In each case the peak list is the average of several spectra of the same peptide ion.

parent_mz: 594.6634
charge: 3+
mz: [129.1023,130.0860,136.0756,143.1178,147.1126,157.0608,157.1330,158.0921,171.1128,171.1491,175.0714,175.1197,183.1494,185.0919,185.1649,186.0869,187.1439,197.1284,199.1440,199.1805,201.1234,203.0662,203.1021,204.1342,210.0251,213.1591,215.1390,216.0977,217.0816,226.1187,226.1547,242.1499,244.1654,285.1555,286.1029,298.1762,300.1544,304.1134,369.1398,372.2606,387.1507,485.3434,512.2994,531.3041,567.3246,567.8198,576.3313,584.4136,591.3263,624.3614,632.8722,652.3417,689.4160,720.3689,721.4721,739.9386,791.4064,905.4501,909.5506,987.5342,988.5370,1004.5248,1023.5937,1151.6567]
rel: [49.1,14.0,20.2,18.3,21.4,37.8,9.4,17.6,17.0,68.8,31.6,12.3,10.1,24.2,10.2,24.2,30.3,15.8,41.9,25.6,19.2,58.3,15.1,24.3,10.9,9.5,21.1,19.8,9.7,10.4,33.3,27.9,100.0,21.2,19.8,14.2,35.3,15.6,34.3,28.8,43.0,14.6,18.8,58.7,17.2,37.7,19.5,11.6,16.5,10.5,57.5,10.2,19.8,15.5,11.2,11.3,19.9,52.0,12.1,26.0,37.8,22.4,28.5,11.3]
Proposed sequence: SDTTILQNSTHVIKPK 0.99
Mods: none; Elemental formula: C77H132N22O26; Theoretical neutral mass: 1780.9683 Da; Share of listed intensity explained: 43%; Protein match: 2-methylcitrate synthase (prpC, P31660); Position in protein: 2-17; Residues the ladder does not order: S1-D2, S9-T10
Matched peaks: 129.1023 is y1-H2O | 130.0860 is y1-NH3 | 147.1126 is y1 | 175.0714 is a2 | 203.0662 is b2 | 226.1547 is y2-H2O | 244.1654 is y2 | 286.1029 is b3-H2O | 304.1134 is b3 | 372.2606 is y3 | 387.1507 is b4-H2O | 485.3434 is y4 | 512.2994 is y9++ | 567.3246 is y10-H2O++ | 567.8198 is y10-NH3++ | 576.3313 is y10++ | 584.4136 is y5 | 624.3614 is y11-NH3++ | 632.8722 is y11++ | 689.4160 is y12++ | 721.4721 is y6 | 739.9386 is y13++ | 909.5506 is y8 | 1023.5937 is y9 | 1151.6567 is y10

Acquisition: The sample comes from Escherichia coli. Ions fragmented via HCD.